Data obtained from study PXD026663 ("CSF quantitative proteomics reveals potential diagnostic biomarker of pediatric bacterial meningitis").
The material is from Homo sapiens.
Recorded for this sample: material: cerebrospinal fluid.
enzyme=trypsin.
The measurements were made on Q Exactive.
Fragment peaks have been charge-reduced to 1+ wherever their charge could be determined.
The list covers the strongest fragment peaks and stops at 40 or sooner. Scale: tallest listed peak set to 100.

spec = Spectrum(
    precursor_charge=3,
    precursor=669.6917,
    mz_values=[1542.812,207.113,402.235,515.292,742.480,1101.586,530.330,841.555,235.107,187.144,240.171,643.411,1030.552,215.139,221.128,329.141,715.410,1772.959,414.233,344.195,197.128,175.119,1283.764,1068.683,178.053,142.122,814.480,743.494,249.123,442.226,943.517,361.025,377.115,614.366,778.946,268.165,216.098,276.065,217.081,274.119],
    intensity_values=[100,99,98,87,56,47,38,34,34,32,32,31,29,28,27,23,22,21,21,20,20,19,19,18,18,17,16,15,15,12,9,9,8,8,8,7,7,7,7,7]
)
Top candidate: AYTDC(cam)LSQNLVVIKPGTK
Estimated confidence: 0.99
Could also be: none
Mods: carbamidomethylation on C5 | Elemental formula: C88H147N23O28S | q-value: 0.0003 | Residues whose order the peaks leave open: A1-Y2, T3-D4, C5-L6, S7-Q8, N9-L10, P15-K18
Annotation: 207.11: a2, 216.10: SQ internal, 217.08: TD internal, 235.11: b2, 276.07: DC(cam) internal, 377.12: TDC(cam) internal, 402.24: y4, 530.33: y5, 643.41: y6, 742.48: y7, 778.95: y14++, 841.56: y8, 1068.68: y10, 1283.76: y12, 1772.96: y16